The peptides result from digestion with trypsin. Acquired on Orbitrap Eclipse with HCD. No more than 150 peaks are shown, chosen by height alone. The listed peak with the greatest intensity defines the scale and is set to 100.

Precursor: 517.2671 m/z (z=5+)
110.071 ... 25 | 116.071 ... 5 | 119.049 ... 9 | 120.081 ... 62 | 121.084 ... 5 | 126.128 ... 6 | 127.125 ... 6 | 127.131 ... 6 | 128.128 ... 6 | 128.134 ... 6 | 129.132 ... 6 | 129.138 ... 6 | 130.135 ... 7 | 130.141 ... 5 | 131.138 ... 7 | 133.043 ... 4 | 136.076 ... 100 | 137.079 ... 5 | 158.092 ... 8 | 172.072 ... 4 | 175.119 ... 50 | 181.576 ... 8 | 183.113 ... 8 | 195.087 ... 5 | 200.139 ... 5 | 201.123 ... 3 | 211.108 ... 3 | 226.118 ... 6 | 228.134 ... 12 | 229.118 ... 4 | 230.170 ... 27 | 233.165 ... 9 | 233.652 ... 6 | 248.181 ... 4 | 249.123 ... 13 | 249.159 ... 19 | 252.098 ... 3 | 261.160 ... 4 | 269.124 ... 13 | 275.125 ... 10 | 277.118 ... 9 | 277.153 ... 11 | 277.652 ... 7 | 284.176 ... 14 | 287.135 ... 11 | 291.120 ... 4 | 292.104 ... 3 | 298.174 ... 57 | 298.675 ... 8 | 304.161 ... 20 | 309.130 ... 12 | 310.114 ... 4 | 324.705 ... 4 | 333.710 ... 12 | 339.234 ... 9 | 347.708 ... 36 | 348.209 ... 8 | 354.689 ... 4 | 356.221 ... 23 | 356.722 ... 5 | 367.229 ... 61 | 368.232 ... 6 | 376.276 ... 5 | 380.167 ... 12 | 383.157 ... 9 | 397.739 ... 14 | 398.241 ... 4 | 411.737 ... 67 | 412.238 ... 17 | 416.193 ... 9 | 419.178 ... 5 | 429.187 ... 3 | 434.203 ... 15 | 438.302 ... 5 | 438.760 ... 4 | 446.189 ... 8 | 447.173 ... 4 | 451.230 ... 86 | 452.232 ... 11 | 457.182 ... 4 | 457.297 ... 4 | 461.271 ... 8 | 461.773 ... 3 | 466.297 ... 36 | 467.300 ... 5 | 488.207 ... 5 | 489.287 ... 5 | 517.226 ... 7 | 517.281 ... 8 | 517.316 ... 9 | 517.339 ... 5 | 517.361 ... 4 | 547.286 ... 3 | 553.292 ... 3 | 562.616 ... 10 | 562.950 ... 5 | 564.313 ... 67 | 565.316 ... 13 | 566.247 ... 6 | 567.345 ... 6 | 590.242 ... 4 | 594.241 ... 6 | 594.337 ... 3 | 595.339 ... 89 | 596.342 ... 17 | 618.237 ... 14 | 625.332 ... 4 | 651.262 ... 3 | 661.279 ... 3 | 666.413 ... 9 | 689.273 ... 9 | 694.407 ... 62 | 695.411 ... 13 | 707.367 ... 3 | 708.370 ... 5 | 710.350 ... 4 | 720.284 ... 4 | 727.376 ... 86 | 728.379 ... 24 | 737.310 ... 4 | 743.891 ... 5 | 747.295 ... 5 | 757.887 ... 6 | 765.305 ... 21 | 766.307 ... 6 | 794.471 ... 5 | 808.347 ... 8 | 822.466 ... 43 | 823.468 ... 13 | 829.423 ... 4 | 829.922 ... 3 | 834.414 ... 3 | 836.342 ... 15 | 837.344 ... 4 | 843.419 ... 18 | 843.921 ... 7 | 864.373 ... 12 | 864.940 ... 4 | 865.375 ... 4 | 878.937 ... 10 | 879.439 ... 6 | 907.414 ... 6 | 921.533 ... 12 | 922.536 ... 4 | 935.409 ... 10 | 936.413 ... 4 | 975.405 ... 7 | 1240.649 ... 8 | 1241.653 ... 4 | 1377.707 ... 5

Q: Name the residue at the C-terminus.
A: Arginine (R).

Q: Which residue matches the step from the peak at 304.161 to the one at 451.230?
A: With a residue mass of 147.068, phenylalanine (F) matches the gap of 147.069.

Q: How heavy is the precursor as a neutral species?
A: Subtract 1.00728 from the m/z and multiply the result by 5: 2581.299 Da.

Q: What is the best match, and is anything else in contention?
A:
  [TMT6plex]-HVEVQVFGDHHGNAVYLFER - secure, 99%

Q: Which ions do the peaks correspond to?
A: [(175.12, "y1"), (304.16, "y2"), (451.23, "y3"), (226.12, "y3(2+)"), (564.31, "y4"), (727.38, "y5"), (367.23, "b1"), (466.30, "b2"), (233.65, "b2(2+)"), (595.34, "b3"), (298.17, "b3(2+)"), (694.41, "b4"), (347.71, "b4(2+)"), (822.47, "b5"), (411.74, "b5(2+)"), (921.53, "b6"), (461.27, "b6(2+)"), (1240.65, "b9"), (1377.71, "b10"), (757.89, "b11(2+)"), (843.42, "b13(2+)"), (562.62, "b13(3+)"), (878.94, "b14(2+)"), (158.09, "y1-NH3"), (287.14, "y2-NH3"), (434.20, "y3-NH3"), (547.29, "y4-NH3"), (710.35, "y5-NH3"), (834.41, "b13-H2O(2+)"), (339.23, "a1"), (438.30, "a2"), (567.35, "a3"), (666.41, "a4"), (794.47, "a5"), (172.07, "internal GN"), (195.09, "internal HG"), (200.14, "internal VQ-CO"), (201.12, "internal VE-CO"), (211.11, "internal VE-H2O"), (228.13, "internal VQ"), (229.12, "internal VE"), (233.17, "internal LF-CO"), (249.12, "internal FE-CO"), (249.16, "internal YL-CO"), (261.16, "internal LF"), (275.13, "internal HH"), (277.12, "internal FE"), (277.15, "internal YL"), (309.13, "internal HGN"), (310.11, "internal GDH"), (380.17, "internal HGNA"), (446.19, "internal HHGN"), (447.17, "internal GDHH"), (457.18, "internal FGDH"), (110.07, "imm. H"), (120.08, "imm. F"), (136.08, "imm. Y"), (230.17, "tag ion"), (126.13, "reporter"), (127.13, "reporter"), (127.13, "reporter"), (128.13, "reporter"), (128.13, "reporter"), (129.13, "reporter"), (129.14, "reporter"), (130.14, "reporter"), (130.14, "reporter"), (131.14, "reporter"), (121.08, "imm. F isotope"), (137.08, "imm. Y isotope"), (298.68, "b3(2+) isotope"), (348.21, "b4(2+) isotope"), (368.23, "b1 isotope"), (412.24, "b5(2+) isotope"), (452.23, "y3 isotope"), (461.77, "b6(2+) isotope"), (467.30, "b2 isotope"), (562.95, "b13(3+) isotope"), (565.32, "y4 isotope"), (596.34, "b3 isotope"), (695.41, "b4 isotope"), (728.38, "y5 isotope"), (823.47, "b5 isotope"), (843.92, "b13(2+) isotope"), (879.44, "b14(2+) isotope"), (922.54, "b6 isotope"), (1241.65, "b9 isotope")]

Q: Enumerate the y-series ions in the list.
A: y1, y2, y3, y4 and y5.

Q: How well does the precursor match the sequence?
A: Theory gives m/z 517.2679; the error is then -1.5 ppm.

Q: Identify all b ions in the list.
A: b1, b2, b3, b4, b5, b6, b9, b10, b11, b13 and b14.